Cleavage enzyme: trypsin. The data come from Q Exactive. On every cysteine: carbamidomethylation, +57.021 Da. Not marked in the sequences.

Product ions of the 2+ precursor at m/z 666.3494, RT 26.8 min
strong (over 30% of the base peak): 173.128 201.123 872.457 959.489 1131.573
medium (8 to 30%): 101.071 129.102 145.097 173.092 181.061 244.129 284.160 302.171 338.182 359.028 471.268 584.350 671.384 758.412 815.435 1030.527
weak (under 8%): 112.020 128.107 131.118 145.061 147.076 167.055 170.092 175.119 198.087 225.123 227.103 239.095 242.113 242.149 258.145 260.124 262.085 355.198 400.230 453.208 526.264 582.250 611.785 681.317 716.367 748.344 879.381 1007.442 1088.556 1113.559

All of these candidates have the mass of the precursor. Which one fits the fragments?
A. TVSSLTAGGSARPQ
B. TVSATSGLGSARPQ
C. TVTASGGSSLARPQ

(C)
How many b and y ions match? 7 for A, 8 for B and 15 for C.

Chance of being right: 99%
Fragment assignments: [(101.071, "immonium Q"), (145.061, "internal SG"), (145.097, "internal TA-CO"), (147.076, "y(1)"), (173.092, "internal TA"), (173.128, "a(2)"), (201.123, "b(2)"), (227.103, "y(2)-NH3"), (242.113, "internal TAS-H2O"), (244.129, "y(2)"), (260.124, "internal TAS"), (284.160, "b(3)-H2O"), (302.171, "b(3)"), (355.198, "b(4)-H2O"), (400.230, "y(3)"), (471.268, "y(4)"), (584.350, "y(5)"), (671.384, "y(6)"), (748.344, "b(9)"), (758.412, "y(7)"), (815.435, "y(8)"), (872.457, "y(9)"), (959.489, "y(10)"), (1030.527, "y(11)"), (1113.559, "y(12)-H2O"), (1131.573, "y(12)")]